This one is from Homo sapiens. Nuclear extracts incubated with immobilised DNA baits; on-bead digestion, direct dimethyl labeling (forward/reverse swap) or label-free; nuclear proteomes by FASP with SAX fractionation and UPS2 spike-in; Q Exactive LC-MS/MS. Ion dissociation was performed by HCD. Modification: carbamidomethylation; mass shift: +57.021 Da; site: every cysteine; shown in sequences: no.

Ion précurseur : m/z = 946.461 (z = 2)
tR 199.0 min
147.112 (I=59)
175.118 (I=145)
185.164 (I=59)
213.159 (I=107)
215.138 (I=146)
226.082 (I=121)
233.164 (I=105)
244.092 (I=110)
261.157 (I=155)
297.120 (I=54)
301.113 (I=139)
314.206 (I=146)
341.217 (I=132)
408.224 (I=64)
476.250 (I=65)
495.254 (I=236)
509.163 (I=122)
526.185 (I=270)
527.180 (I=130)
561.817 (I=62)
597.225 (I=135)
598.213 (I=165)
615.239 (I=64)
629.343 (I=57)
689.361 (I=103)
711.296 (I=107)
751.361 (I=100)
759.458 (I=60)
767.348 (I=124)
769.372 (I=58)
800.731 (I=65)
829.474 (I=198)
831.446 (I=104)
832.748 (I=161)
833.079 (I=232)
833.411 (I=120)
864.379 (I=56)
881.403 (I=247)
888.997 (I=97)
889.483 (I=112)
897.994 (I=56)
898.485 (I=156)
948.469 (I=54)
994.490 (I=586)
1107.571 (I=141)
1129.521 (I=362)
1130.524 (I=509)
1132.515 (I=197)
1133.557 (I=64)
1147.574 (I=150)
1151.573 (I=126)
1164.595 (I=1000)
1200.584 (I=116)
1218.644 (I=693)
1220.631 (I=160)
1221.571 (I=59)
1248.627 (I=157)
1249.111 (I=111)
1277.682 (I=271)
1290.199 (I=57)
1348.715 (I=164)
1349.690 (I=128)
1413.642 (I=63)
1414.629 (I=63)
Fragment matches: 147.112: y1 +K, 261.157: y2 +N, 408.224: y3 +F, 495.254: y4 +S, 881.403: y8, 994.490: y9 +L, 1107.571: y10 +I, 1164.595: y11 +G, 1277.682: y12 +I, 1348.715: y13 +A, 244.092: b2 +EN, 615.239: b6, 864.379: y8-17, 1147.574: y11-17, 226.082: b2-18, 297.120: b3-18, 526.185: b5-18, 597.225: b6-18, 598.213: b6-17, 711.296: b7-17, 1221.571: b12-18, 301.113: internal AND, 341.217: internal ILN
Peptide matches: {"ENANDAIGILNNSASFNK": "99%"}
Formula: C79H126N24O30 | Theoretical neutral mass: 1890.9072 Da | Cleavages seen: 11 of 17 | Organism: Homo sapiens | Measured neutral mass: 1890.907 Da | Order not fixed by the main ion series: E1-N2, A3-D5, N11-A14